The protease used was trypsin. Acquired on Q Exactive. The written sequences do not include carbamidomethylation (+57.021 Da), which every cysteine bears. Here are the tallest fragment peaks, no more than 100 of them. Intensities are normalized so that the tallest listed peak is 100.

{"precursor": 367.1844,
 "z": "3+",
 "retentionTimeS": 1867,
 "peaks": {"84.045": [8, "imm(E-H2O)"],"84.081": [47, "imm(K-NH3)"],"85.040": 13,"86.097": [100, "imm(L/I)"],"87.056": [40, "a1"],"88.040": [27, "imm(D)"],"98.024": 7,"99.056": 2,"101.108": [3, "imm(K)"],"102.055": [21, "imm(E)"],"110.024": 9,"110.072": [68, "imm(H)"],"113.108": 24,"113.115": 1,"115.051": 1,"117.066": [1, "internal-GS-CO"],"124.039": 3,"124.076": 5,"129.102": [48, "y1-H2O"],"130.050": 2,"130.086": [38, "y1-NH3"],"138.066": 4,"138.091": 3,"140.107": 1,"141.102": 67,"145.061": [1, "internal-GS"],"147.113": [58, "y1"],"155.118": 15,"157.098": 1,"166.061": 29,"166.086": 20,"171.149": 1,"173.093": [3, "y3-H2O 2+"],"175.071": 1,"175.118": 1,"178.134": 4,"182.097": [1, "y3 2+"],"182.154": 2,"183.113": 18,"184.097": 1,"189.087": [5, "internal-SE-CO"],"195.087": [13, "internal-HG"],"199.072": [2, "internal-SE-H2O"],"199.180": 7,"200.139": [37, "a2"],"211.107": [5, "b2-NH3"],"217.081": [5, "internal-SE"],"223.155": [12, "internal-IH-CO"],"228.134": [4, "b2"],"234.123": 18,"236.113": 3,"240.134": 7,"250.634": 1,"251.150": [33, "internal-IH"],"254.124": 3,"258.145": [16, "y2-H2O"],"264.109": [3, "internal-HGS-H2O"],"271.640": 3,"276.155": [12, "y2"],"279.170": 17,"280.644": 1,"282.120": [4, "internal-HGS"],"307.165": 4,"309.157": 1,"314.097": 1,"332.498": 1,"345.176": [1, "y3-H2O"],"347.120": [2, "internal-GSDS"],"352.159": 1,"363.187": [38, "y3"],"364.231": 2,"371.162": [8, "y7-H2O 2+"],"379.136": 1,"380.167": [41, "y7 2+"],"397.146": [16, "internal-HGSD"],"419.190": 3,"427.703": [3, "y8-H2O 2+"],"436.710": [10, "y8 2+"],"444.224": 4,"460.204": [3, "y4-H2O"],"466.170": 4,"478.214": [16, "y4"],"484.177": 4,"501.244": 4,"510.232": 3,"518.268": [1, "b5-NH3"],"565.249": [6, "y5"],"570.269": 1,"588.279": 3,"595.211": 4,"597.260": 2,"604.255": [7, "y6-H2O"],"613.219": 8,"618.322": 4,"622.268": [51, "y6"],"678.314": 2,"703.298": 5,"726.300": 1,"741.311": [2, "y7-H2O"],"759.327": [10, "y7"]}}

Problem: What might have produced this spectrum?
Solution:
  NLIHGSDSEK (firm)

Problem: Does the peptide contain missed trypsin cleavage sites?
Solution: It has none.

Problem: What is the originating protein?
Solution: Nucleoside diphosphate kinase (nme2b.2, Q7SXL4), residues 116 to 125.

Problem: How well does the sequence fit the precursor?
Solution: Theoretical m/z = 367.1841, thus error = +0.7 ppm.

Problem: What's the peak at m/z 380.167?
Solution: Peak at m/z 380.167, assigned y7 2+: the last 7 residues (HGSDSEK), charge 2+.